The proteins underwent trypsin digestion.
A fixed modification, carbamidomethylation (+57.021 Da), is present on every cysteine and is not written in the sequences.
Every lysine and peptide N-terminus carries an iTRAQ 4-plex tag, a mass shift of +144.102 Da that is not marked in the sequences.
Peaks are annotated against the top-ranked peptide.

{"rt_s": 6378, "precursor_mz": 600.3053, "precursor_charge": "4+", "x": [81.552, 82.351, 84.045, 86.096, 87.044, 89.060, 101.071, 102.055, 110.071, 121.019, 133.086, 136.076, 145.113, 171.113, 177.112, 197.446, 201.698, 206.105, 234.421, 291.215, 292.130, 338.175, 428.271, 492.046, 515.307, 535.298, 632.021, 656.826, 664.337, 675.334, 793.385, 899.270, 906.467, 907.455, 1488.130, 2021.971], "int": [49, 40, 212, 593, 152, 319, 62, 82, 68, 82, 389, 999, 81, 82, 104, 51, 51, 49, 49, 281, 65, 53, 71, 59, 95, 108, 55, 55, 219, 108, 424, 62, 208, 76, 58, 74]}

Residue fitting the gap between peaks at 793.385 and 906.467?
The residue matching the gap of 113.082 is leucine or isoleucine (L/I), residue mass 113.084.

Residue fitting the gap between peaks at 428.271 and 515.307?
Subtraction gives 87.036, which matches the residue mass of serine (S) (87.032).

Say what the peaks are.
ion	m/z
y1	291.215
y2	428.271
y3	515.307
y4	675.334
y4^2	338.175
b3	535.298
b4	664.337
b5	793.385
b6	906.467
y10-NH3^2	656.826
int AV	171.113
int YQ	292.130
imm(E-H2O)	84.045
imm(L/I)	86.096
imm(Q)	101.071
imm(E)	102.055
imm(H)	110.071
imm(Y)	136.076

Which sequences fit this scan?
YNLEELYQAVENLCSHK
Estimated confidence: near certain

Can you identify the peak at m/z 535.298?
What appears at m/z 535.298 is b3, namely the first 3 residues (YNL), charge 1+.

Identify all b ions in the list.
b3, b4, b5 and b6.